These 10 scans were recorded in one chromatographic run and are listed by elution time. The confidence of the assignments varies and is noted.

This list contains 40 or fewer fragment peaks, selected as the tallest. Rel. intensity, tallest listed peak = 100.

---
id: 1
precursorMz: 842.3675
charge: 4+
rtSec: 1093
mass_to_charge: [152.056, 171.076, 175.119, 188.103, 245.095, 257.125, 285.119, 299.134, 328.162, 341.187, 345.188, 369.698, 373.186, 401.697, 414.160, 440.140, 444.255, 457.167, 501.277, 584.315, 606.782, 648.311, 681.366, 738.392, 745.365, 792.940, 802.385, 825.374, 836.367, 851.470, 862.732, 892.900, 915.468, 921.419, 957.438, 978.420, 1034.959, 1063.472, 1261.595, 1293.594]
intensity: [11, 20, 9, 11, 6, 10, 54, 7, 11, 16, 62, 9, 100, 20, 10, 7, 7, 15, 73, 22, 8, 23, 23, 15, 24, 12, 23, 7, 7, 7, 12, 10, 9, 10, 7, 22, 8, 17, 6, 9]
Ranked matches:
1. [TMT6plex]-QEEEALLSEMDVT[Phospho]GQ[Deamidated]AFEDM[Oxidation]QEQNIR [0.10]
2. [TMT6plex]-QEEEALLSEMDVT[Phospho]GQAFEDM[Oxidation]QEQ[Deamidated]NIR [0.05]
3. [TMT6plex]-QEEEALLSEMDVT[Phospho]GQAFEDM[Oxidation]Q[Deamidated]EQNIR [0.05]
Annotation for the leading candidate: {"175.12": "y(1)", "745.37": "b(4)"}

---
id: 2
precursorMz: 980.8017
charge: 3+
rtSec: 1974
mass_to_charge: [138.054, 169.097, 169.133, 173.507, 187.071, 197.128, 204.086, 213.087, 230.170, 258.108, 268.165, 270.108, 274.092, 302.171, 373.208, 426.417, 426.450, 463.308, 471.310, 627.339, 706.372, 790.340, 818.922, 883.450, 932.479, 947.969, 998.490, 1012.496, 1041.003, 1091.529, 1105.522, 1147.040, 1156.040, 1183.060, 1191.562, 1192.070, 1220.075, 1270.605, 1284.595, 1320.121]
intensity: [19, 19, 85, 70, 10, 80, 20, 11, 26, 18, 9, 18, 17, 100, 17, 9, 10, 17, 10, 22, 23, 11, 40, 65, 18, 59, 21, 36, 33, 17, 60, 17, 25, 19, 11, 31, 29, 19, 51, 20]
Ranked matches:
1. [TMT6plex]-QIAERPAEETGPQEEEGETAGEAPVS [0.99]
Theoretical neutral mass: 2939.3835 Da
Annotation: {"169.10": "int. PA", "169.13": "int. PV-CO", "187.07": "int. EG", "197.13": "int. PV", "230.17": "tag ion", "258.11": "int. QE", "268.17": "int. APV", "302.17": "y(3)", "373.21": "y(4)", "471.31": "b(2)", "627.34": "b(9)++", "706.37": "b(11)++", "818.92": "b(13)++", "883.45": "b(14)++", "947.97": "b(15)++", "1012.50": "b(16)++", "1041.00": "b(17)++", "1105.52": "b(18)++", "1147.04": "b(19)-H2O++", "1156.04": "b(19)++", "1183.06": "b(20)-NH3++", "1191.56": "b(20)++", "1220.08": "b(21)++", "1284.60": "b(22)++", "1320.12": "b(23)++"}

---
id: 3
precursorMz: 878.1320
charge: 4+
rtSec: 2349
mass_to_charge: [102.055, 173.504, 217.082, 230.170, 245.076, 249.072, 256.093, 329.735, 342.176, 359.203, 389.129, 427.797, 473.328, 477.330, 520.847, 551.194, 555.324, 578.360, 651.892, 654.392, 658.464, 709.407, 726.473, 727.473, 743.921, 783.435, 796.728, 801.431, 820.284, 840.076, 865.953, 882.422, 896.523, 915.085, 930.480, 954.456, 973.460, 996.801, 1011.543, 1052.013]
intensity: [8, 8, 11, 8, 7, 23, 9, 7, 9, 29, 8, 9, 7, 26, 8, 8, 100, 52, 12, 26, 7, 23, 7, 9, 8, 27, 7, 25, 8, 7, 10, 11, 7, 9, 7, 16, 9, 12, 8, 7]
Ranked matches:
1. [TMT6plex]-AK[TMT6plex]PVVSDFDS[Phospho]DEEQDEREQSEGSGTDD [0.95]
Theoretical neutral mass: 3508.5045 Da
Annotation: {"102.06": "imm. E", "217.08": "int. SE", "230.17": "tag ion", "245.08": "int. DE", "249.07": "y(2)", "329.74": "b(2)++", "389.13": "y(4)-H2O", "427.80": "b(4)++", "477.33": "b(5)++", "520.85": "b(6)++", "551.19": "y(6)", "578.36": "b(7)++", "651.89": "b(8)++", "658.46": "b(2)", "709.41": "b(9)++", "743.92": "b(10)-H3PO4++", "801.43": "b(11)-H3PO4++", "865.95": "b(12)-H3PO4++", "915.09": "b(19)+++", "930.48": "b(13)-H3PO4++", "1052.01": "b(15)-H3PO4++"}

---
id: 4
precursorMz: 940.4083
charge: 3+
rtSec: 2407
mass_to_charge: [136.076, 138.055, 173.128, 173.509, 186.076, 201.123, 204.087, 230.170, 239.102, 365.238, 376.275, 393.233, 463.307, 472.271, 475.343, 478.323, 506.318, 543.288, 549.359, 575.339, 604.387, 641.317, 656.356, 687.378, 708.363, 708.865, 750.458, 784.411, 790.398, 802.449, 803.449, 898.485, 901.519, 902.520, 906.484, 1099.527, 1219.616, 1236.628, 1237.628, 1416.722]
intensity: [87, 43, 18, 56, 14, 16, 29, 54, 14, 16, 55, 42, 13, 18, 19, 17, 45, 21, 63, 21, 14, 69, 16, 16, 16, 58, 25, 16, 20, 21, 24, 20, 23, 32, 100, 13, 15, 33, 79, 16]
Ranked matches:
1. [TMT6plex]-GGAGPSQGSGGGTGGSVYTEDNDDDLYG [0.60]
Annotation: {"136.08": "imm. Y", "230.17": "tag ion", "239.10": "y(2)", "472.27": "b(4)", "656.36": "b(6)", "784.41": "b(7)", "1099.53": "b(12)"}

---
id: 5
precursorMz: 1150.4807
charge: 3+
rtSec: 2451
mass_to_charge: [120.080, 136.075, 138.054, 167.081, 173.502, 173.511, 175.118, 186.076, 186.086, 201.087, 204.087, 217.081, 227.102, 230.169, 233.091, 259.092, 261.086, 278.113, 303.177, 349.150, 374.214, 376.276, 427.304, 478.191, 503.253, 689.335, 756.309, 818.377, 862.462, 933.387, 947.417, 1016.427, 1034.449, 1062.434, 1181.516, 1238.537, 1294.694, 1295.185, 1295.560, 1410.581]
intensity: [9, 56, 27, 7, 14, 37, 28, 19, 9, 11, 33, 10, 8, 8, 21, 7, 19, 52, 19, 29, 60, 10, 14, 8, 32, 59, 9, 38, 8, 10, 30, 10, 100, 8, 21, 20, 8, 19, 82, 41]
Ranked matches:
1. YNAESTERESQDTVAENDDGGFSEEWEAQR [0.99]
Theoretical neutral mass: 3448.4200 Da
Annotation: {"120.08": "imm. F", "136.08": "imm. Y", "175.12": "y(1)", "186.09": "int. NA", "201.09": "int. AE", "217.08": "int. ES", "259.09": "int. EE", "261.09": "b(2)-NH3", "278.11": "b(2)", "303.18": "y(2)", "349.15": "b(3)", "374.21": "y(3)", "478.19": "b(4)", "503.25": "y(4)", "689.34": "y(5)", "756.31": "b(13)++", "818.38": "y(6)", "947.42": "y(7)", "1034.45": "y(8)", "1062.43": "b(9)-H2O", "1181.52": "y(9)", "1238.54": "y(10)", "1295.56": "b(11)", "1410.58": "b(12)"}

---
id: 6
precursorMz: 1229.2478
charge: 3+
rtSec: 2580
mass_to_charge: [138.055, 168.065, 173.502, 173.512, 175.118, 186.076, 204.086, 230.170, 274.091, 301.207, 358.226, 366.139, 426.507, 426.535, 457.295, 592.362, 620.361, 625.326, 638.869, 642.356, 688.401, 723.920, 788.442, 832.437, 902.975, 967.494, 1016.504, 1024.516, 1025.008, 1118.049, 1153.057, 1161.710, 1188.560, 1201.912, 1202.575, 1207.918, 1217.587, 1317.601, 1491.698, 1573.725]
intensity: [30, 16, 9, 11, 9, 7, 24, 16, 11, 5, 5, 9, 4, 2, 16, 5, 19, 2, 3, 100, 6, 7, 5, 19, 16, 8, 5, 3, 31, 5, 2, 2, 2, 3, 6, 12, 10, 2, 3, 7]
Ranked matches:
1. [TMT6plex]-AGVYPDK[TMT6plex]SVAENDEN[Deamidated]GQAENFSM[Oxidation]DPQLER [0.85]
2. [TMT6plex]-AGVYPDK[TMT6plex]SVAENDENGQ[Deamidated]AENFSM[Oxidation]DPQLER [0.05]
Same sequence; the site is what is uncertain.
Theoretical neutral mass: 3684.7255 Da
Annotation for the leading candidate: {"175.12": "y(1)", "230.17": "tag ion", "301.21": "b(1)", "358.23": "b(2)", "457.30": "b(3)", "592.36": "a(4)", "620.36": "b(4)", "625.33": "y(5)-NH3", "638.87": "b(8)++", "642.36": "y(5)", "688.40": "b(9)++", "723.92": "b(10)++", "788.44": "b(11)++", "832.44": "b(6)", "902.98": "b(13)++", "967.49": "b(14)++", "1016.50": "b(15)-NH3++", "1025.01": "b(15)++", "1153.06": "b(18)++", "1188.56": "y(10)-CH4SO", "1207.92": "p-CH4SO+++", "1217.59": "b(19)++", "1317.60": "y(11)-CH4SO", "1573.73": "y(14)-CH4SO"}

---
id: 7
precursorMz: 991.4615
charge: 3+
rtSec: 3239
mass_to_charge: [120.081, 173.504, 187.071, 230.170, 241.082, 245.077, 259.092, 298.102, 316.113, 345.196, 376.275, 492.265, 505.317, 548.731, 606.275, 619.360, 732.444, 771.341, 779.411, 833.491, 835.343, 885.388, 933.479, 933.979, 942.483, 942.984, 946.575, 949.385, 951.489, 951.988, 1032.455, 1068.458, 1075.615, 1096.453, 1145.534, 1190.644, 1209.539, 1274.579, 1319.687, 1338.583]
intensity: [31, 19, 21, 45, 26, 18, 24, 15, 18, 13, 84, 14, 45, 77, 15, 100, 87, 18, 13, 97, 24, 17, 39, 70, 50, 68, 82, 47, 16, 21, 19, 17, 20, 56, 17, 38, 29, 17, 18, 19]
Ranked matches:
1. [TMT6plex]-DNM[Oxidation]NDNFLEGEEEN[Deamidated]ELTLNEK[TMT6plex] [0.99]
Theoretical neutral mass: 2971.3646 Da
Annotation: {"120.08": "imm. F", "187.07": "int. EG", "230.17": "tag ion", "241.08": "int. EE-H2O", "245.08": "int. EN[Deamidated]", "259.09": "int. EE", "298.10": "int. EGE-H2O", "316.11": "int. EGE", "345.20": "b(1)", "376.28": "y(1)", "505.32": "y(2)", "606.28": "b(3)", "619.36": "y(3)", "732.44": "y(4)", "771.34": "b(5)-CH4SO", "833.49": "y(5)", "835.34": "b(5)", "885.39": "b(6)-CH4SO", "946.58": "y(6)", "949.39": "b(6)", "1032.46": "b(7)-CH4SO", "1068.46": "a(7)", "1075.62": "y(7)", "1096.45": "b(7)", "1145.53": "b(8)-CH4SO", "1190.64": "y(8)", "1209.54": "b(8)", "1274.58": "b(9)-CH4SO", "1319.69": "y(9)", "1338.58": "b(9)"}

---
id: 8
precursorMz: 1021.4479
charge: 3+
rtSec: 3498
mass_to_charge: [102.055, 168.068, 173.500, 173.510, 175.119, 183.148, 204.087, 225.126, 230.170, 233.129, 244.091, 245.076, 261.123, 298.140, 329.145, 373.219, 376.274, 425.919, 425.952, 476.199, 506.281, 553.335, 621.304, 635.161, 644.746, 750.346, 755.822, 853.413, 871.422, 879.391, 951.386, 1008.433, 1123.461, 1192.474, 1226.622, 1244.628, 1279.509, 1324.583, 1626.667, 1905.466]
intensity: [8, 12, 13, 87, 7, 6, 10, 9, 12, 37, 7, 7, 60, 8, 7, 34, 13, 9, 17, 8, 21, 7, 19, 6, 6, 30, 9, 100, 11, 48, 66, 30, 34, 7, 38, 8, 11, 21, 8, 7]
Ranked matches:
1. [TMT6plex]-FEDEEEDSSNVDLPYIPAENS[Phospho]PTR [0.90]
Theoretical neutral mass: 3061.3280 Da
Annotation: {"102.06": "imm. E", "175.12": "y(1)", "230.17": "tag ion", "233.13": "int. PY-CO", "244.09": "int. EN", "245.08": "int. ED", "261.12": "int. PY", "298.14": "int. PAE", "329.15": "int. NVD", "373.22": "y(3)", "476.20": "y(8)++", "506.28": "b(2)", "621.30": "b(3)", "750.35": "b(4)", "853.41": "y(8)-H3PO4", "879.39": "b(5)", "951.39": "y(8)", "1008.43": "b(6)", "1123.46": "b(7)", "1192.47": "b(8)-H2O", "1226.62": "y(11)-H3PO4", "1279.51": "b(9)-H2O", "1324.58": "y(11)"}

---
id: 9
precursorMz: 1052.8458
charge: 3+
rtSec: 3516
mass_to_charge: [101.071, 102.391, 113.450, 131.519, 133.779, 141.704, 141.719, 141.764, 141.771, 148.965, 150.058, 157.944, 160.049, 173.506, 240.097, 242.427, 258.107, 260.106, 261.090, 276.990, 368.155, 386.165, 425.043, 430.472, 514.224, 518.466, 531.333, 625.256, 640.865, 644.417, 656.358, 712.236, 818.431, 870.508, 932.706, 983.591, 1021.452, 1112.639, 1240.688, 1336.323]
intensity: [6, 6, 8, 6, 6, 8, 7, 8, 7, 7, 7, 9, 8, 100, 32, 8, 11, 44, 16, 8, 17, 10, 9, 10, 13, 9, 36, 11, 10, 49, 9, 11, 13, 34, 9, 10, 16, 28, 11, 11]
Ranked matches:
1. [TMT6plex]-TLSLPELEQQQEQQQEQQQEQVQM [0.90]
Theoretical neutral mass: 3155.5244 Da
Annotation: {"101.07": "imm. Q", "150.06": "y(1)", "260.11": "y(2)-H2O", "261.09": "y(2)-NH3", "368.16": "int. EQQ-H2O", "386.17": "int. EQQ", "514.22": "int. EQQQ", "531.33": "b(3)", "644.42": "b(4)", "870.51": "b(6)", "983.59": "b(7)", "1112.64": "b(8)", "1240.69": "b(9)"}

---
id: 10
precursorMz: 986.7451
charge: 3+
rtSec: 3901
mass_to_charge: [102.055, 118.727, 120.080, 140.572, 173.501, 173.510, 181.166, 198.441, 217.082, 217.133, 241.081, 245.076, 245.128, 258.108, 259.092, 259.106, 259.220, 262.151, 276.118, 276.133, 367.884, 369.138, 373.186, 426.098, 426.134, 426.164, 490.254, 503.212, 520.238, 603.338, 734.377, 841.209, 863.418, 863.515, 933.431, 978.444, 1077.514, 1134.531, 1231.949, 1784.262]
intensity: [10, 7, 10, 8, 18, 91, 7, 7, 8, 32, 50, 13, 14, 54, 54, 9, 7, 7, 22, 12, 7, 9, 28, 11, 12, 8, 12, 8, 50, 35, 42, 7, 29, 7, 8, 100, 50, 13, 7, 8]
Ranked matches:
1. [TMT6plex]-EMLMEDVGSEEEQEEEDEAPFQE [0.90]
Theoretical neutral mass: 2957.2157 Da
Annotation: {"102.06": "imm. E", "120.08": "imm. F", "217.08": "int. SE", "217.13": "int. PF-CO", "245.08": "int. ED", "245.13": "int. PF", "258.11": "y(2)-H2O", "259.09": "y(2)-NH3", "276.12": "y(2)", "276.13": "int. FQ", "373.19": "int. PFQ", "490.25": "b(2)", "503.21": "y(4)-NH3", "520.24": "y(4)", "603.34": "b(3)", "734.38": "b(4)", "863.42": "b(5)", "978.44": "b(6)", "1077.51": "b(7)", "1134.53": "b(8)"}

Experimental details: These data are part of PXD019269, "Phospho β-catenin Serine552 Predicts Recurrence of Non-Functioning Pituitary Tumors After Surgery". Biological source: Homo sapiens. Recorded for this sample: material: pituitary tumour tissue; clinical group: non-functioning pituitary tumour; extract: TiO2 phosphopeptide enrichment; tmt channels: non-invasive/non-recurrent (126), invasive (127, 129), recurrent (130); fraction: bRPLC fraction 2. The digest was prepared with trypsin. How were the spectra acquired? On LTQ Orbitrap, using HCD.